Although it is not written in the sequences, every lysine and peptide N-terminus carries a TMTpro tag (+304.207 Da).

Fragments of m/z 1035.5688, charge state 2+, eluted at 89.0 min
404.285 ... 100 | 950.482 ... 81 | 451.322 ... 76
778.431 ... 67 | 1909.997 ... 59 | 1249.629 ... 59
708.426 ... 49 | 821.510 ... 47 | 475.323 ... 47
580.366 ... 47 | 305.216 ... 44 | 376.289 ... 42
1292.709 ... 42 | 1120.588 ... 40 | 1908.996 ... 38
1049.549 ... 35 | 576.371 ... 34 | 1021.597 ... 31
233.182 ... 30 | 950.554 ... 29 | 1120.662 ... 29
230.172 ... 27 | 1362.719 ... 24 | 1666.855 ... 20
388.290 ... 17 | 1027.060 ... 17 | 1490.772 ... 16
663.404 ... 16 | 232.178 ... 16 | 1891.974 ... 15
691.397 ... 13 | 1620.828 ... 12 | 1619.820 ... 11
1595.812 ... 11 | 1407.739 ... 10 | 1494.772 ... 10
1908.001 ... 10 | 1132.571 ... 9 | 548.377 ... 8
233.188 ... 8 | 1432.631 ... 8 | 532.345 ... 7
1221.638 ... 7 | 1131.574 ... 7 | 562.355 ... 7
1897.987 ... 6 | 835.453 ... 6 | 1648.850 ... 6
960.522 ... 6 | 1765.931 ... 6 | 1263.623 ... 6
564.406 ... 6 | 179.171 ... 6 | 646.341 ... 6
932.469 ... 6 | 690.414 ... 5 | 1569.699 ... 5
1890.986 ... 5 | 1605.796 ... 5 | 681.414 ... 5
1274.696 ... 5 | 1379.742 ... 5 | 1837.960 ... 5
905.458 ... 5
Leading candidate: VATSDGDVAELQEK
Estimated probability: 99%
Mods: only the fixed ones | Theoretical neutral mass: 2069.1138 Da | Precursor error: +4.5 ppm | Bond coverage: 13 of 13 | Precursor neutral mass: 2069.123 Da | Stretches of unproven order: none
Assignments: cleaved tag (305.216) | a1 (376.289) | b1 (404.285) | y1 (451.322) | b2 (475.323) | a3 (548.377) | y2-H2O (562.355) | b3 (576.371) | y2 (580.366) | b4 (663.404) | y3-H2O (690.414) | y3-NH3 (691.397) | y3 (708.426) | b5 (778.431) | y4 (821.510) | b6 (835.453) | b7-H2O (932.469) | b7 (950.482) | y5 (950.554) | y6 (1021.597) | precursor-NH3++ (1027.060) | b8 (1049.549) | b9 (1120.588) | y7 (1120.662) | a10 (1221.638) | b10 (1249.629) | y9-H2O (1274.696) | y9 (1292.709) | b11 (1362.719) | y10 (1407.739) | b12 (1490.772) | y11 (1494.772) | y12 (1595.812) | b13 (1619.820) | b13 isotope (1620.828) | y13-H2O (1648.850) | y13 (1666.855)

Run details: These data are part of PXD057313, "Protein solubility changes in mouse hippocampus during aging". Species: Mus musculus. Recorded for this sample: run type: fraction series; material: hippocampus; fraction: 27. The proteins were cleaved with trypsin. Measured on Orbitrap Exploris 480 (HCD).